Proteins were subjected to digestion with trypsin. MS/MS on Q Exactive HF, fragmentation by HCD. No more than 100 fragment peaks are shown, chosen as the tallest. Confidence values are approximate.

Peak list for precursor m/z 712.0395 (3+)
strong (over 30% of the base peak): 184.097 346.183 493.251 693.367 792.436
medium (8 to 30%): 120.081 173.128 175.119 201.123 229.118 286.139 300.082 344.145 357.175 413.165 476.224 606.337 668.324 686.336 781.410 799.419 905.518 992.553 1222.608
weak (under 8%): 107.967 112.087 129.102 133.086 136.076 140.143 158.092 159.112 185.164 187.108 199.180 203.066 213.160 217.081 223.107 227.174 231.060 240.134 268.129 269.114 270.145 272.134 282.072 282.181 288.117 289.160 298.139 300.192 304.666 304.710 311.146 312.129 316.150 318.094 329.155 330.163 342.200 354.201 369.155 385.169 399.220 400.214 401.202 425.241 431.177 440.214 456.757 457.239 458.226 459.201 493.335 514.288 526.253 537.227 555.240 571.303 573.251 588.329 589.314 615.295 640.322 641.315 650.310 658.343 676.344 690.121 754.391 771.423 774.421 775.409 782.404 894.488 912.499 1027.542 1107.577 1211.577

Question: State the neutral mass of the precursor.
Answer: Computed: 2133.097 Da. Method: (m/z − 1.00728) × 3.

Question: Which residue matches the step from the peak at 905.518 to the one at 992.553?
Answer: The two peaks differ by 87.035; this matches serine (S), residue mass 87.032.

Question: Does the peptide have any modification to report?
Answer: Yes, modified as follows: succinylation on K2.

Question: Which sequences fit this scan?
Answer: GK(+100.02)ATDLLLDDSLVSLFGNR - probable

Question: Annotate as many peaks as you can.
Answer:
R-NH3 immonium 112.087
F immonium 120.081
y1-NH3 158.092
int VS-CO 159.112
int SL-CO 173.128
y1 175.119
int LV-CO 185.164
int VS 187.108
int LL-CO 199.180
int SL 201.123
int DS 203.066
int LV 213.160
int TD 217.081
int LL 227.174
int DL 229.118
int DD 231.060
b2-H2O 268.129
b2-NH3 269.114
y2-NH3 272.134
int SLV-H2O 282.181
b2 286.139
int ATD 288.117
y2 289.160
int DSL-H2O 298.139
int DDS-H2O 300.082
int SLV 300.192
int DSL 316.150
int DDS 318.094
y3-NH3 329.155
int TDL 330.163
int DLL 342.200
int LDD 344.145
y3 346.183
b3 357.175
b7++ 400.214
int K(+100.02)AT 401.202
int LDDS 431.177
b4-H2O 440.214
b8++ 456.757
b4 458.226
y4-NH3 476.224
y4 493.251
b5-H2O 555.240
b5 573.251
y5-NH3 589.314
y5 606.337
b11++ 615.295
a6 658.343
b6-H2O 668.324
y6-NH3 676.344
b6 686.336
y6 693.367
a7 771.423
y7-H2O 774.421
y7-NH3 775.409
b7-H2O 781.410
y7 792.436
b7 799.419
b8-H2O 894.488
y8 905.518
b8 912.499
y9 992.553
b9 1027.542
y10 1107.577
b11-H2O 1211.577
y11 1222.608

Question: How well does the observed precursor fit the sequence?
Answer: We calculate m/z 712.0391, so the error is +0.6 ppm.

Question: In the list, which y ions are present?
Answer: y1, y2, y3, y4, y5, y6, y7, y8, y9, y10 and y11.